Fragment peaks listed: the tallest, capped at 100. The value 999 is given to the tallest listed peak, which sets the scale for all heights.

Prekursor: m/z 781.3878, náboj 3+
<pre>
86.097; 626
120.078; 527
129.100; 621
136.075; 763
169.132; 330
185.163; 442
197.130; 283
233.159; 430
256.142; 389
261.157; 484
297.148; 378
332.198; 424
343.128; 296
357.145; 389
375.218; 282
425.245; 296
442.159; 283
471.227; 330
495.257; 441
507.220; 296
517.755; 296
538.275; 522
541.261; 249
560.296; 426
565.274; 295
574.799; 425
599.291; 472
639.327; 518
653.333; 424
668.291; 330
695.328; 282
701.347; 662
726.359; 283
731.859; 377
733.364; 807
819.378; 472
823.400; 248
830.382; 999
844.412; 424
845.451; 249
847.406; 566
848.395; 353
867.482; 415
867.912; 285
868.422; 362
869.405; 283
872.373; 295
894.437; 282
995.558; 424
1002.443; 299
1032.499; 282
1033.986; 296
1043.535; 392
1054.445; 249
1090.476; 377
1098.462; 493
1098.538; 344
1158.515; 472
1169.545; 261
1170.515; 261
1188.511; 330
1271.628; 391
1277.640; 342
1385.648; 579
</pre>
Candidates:
* IFAVGGQNGLGGLDNVEYYDIK [high, 90%]
PTMs: none; Theoretical neutral mass: 2341.1590 Da; Precursor mass error: -7.4 ppm; Matched intensity: 36%; Bond coverage: 10 of 21; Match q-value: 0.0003; Source protein: Kelch-like protein 7 (KLHL7, Q8IXQ5); Residues: 483-504; Organism: Homo sapiens; Measured neutral mass: 2341.142 Da
Peak assignments:
imm L/I	86.10
imm F	120.08
y1-H2O	129.10
imm Y	136.08
a2	233.16
b2	261.16
b3	332.20
internal-GGQN	357.15
y3	375.22
internal-YYD	442.16
y4	538.28
y5	701.35
y6	830.38
b9	844.41
y20-H2O++	1032.50
y9	1158.52
y10	1271.63
y12	1385.65

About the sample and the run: The sample was prepared from Homo sapiens. Shotgun proteome profiling of a human induced pluripotent stem cell line using a long monolithic silica C18 column without prefractionation. Replicate injections were measured to build a protein database; no experimental comparison is designed. The sample: material: induced pluripotent stem cells; strain: 32R1-P32. The protein sample was treated with trypsin for digestion. Instrument: TripleTOF 5600.